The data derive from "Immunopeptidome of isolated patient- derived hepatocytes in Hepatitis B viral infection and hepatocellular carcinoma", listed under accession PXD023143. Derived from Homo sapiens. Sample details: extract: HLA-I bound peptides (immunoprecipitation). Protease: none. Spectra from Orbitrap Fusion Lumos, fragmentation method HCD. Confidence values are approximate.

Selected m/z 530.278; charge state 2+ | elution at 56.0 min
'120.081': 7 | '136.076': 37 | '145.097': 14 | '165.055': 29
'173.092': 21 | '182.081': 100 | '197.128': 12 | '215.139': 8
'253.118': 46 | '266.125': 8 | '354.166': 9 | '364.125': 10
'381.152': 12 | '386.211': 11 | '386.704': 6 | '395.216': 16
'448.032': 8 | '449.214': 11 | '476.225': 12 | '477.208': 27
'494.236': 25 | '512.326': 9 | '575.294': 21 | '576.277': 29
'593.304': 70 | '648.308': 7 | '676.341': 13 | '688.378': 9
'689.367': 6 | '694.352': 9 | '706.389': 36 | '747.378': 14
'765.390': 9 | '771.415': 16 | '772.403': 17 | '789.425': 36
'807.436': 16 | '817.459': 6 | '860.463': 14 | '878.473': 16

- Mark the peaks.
  182.081: y1 +Y
253.118: y2 +A
354.166: y3 +T
266.125: b2 +QH
381.152: b3 +D
494.236: b4 +I
593.304: b5 +V
706.389: b6 +I
807.436: b7 +T
878.473: b8 +A
364.125: b3-NH3
476.225: b4-H2O
477.208: b4-NH3
575.294: b5-H2O
576.277: b5-NH3
688.378: b6-H2O
689.367: b6-NH3
789.425: b7-H2O
395.216: b7-H2O++
860.463: b8-H2O
145.097: internal-TA-CO
173.092: internal-TA
197.128: internal-IT-H2O
215.139: internal-IT
136.076: Imm-Y

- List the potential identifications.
  * QHDIVITAY (prob. 99%)

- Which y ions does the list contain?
  y1, y2 and y3.

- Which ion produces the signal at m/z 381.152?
  The ion observed at m/z 381.152 is b3. It represents the first 3 residues (QHD), charge 1+.

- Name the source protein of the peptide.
  Aldo-keto reductase family 1 member D1 (AKR1D1, P51857), residues 211 to 219.

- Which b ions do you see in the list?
  b2, b3, b4, b5, b6, b7 and b8.